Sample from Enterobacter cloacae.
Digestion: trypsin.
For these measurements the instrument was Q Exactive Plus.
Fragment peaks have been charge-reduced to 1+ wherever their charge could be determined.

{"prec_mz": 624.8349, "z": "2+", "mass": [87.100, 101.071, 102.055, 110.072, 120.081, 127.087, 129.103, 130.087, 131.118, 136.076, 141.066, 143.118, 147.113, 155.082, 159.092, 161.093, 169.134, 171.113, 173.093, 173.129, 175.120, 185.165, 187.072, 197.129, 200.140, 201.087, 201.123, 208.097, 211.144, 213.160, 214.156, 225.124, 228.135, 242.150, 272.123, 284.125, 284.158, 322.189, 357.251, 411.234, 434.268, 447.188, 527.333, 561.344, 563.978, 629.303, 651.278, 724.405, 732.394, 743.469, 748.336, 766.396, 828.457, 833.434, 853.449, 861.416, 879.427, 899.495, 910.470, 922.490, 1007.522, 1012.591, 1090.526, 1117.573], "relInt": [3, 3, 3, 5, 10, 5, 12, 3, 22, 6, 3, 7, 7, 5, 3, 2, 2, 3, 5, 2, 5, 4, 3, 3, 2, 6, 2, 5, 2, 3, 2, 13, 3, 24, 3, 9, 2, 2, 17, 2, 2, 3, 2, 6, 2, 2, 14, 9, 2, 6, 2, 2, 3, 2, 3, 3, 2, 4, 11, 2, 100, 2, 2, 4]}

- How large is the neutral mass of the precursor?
  1247.655 Da. Working: subtract the proton mass 1.00728 from the m/z, then multiply by 2.

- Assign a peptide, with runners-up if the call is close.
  {"IQPGEYGFPLK": "99%"}

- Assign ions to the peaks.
  immonium Q (101.07); immonium E (102.06); immonium F (120.08); internal PG-CO (127.09); y1-H2O (129.10); y1-NH3 (130.09); immonium Y (136.08); y1 (147.11); internal PG (155.08); internal GE (187.07); internal PL (211.14); a2 (214.16); b2-NH3 (225.12); b2 (242.15); internal PGE (284.13); y3 (357.25); internal PGEY (447.19); y5 (561.34); internal PGEYGF (651.28); y6 (724.41); y7 (853.45); y8 (910.47); y9 (1007.52); y10-H2O (1117.57)

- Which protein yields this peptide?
  Aldehyde dehydrogenase (WP5S18C02_01390, A0A6S5JGE1), residues 10 to 20; it is shared, with other genes numbering 9.

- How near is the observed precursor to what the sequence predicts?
  A theoretical m/z of 624.8348 puts the error at +0.2 ppm.

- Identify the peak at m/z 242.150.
  What appears at m/z 242.150 is b2, namely the first 2 residues (IQ), charge 1+.